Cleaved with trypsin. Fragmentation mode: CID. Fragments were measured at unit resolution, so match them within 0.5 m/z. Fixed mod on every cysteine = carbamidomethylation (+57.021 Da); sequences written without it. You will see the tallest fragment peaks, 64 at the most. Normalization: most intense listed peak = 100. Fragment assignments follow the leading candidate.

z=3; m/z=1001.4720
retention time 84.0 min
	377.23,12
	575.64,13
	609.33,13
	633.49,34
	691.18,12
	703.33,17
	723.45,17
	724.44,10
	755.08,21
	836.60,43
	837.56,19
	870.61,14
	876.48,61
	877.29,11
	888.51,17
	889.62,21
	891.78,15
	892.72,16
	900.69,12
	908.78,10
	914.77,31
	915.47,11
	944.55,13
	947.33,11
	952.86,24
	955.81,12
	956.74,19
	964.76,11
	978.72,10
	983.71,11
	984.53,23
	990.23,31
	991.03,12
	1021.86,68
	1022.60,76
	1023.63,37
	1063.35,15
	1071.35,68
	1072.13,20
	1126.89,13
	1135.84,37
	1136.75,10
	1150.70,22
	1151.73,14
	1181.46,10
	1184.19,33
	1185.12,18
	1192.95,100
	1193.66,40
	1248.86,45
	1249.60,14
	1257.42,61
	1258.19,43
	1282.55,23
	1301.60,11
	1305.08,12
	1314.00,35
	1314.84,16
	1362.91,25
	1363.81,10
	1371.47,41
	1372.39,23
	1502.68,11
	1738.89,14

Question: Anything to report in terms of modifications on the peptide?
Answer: No modifications to list.

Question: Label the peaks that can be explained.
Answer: b3 at 377.23, y5 at 609.33, y11 2+ at 633.49, y12 2+ at 691.18, y6 at 723.45, y6 iso1 at 724.44, y13 2+ at 755.08, y7 or y14 2+ at 836.60, y22 3+ at 876.48, y15 2+ at 900.69, y23 3+ or b23 3+ at 914.77, b8-NH3 at 944.55, y24 3+ at 952.86, y16 2+ at 964.76, y17 2+ at 1021.86, y9 at 1022.60, y9 iso1 at 1023.63, y18 2+ at 1071.35, y19 2+ at 1135.84, y10 at 1150.70, y10 iso1 at 1151.73, y20 2+ at 1192.95, y21 2+ at 1257.42, y22 2+ at 1314.00, y23 2+ or b23 2+ at 1371.47

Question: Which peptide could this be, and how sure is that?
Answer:
#1 FNDLENEVNQQYKDDKGELNLAYSR | confident, 99%

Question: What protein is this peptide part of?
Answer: ABC transporter, ATP-binding protein (NWMN_0688, A0A0H3K7H8), residues 291 to 315.

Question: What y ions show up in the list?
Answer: y5, y6, y9, y10, y11, y12, y13, y15, y16, y17, y18, y19, y20, y21, y22 and y24.